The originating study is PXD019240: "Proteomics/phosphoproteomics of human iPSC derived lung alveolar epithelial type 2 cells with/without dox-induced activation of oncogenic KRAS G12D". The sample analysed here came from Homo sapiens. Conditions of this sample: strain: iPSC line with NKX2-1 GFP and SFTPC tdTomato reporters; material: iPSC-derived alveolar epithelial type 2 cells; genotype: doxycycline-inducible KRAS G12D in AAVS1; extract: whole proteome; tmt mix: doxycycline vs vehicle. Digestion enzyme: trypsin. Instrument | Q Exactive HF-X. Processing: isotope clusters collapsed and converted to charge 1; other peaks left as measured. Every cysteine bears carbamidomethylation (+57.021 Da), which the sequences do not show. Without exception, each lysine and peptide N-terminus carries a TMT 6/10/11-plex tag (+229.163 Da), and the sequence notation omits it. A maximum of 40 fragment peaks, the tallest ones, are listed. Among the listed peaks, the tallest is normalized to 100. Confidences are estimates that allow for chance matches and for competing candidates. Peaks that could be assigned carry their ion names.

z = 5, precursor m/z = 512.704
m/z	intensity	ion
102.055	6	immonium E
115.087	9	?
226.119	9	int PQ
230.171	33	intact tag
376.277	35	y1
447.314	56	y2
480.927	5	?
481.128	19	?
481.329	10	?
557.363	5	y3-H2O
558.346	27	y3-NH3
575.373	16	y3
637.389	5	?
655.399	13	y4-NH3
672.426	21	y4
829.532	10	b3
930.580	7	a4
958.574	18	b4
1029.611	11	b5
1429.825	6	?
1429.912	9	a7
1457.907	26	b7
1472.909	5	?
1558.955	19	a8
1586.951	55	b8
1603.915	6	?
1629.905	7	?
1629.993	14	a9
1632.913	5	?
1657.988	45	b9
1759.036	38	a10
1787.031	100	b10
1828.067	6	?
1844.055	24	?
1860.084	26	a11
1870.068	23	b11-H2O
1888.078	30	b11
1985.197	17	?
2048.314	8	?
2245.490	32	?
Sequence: KQNEAAKEAETPQAK (prob. 0.99)
Modifications: only the fixed ones
Elemental formula: C100[13C]16H195N25[15N]4O34
Explained intensity: 80%
Bond coverage: 11 of 14
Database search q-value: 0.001
Species: Homo sapiens
Observed mass: 2558.484 Da
Residues whose order the peaks leave open: K1-N3, A6-K7